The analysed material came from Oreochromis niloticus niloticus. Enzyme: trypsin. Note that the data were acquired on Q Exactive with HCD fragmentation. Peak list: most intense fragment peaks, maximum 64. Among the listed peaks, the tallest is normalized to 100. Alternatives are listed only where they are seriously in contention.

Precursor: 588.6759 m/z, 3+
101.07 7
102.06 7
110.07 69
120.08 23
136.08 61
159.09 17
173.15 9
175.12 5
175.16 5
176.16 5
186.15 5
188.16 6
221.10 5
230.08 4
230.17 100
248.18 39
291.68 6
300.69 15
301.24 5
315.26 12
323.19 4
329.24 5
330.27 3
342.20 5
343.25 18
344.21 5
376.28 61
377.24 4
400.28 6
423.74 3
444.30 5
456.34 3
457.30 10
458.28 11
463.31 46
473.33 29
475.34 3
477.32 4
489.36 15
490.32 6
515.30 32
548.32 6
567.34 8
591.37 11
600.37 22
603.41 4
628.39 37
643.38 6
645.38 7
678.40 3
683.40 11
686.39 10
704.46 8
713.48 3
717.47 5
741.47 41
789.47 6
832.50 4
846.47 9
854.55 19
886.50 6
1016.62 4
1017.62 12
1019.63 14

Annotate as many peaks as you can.
376.28 (y1 +K[TMT6plex]), 463.31 (y2 +S), 600.37 (y3 +H), 300.69 (y3(2+)), 329.24 (b1 +[TMT6plex]-V), 400.28 (b2 +A), 515.30 (b3 +D), 628.39 (b4 +L), 741.47 (b5 +L), 854.55 (b6 +L), 1017.62 (b7 +Y), 291.68 (y3-H2O(2+)), 683.40 (y4-CH4SO), 846.47 (y5-CH4SO), 301.24 (a1), 713.48 (a5), 567.34 (p-CH4SO(3+)), 342.20 (int. DLL), 110.07 (immonium H), 136.08 (immonium Y), 230.17 (tag ion)

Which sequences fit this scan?
[TMT6plex]-VADLLLYM[Oxidation]HSK[TMT6plex] - very high, 99%

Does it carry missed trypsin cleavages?
It has none.

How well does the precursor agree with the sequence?
With a calculated m/z of 588.6759, the error comes to +0.1 ppm.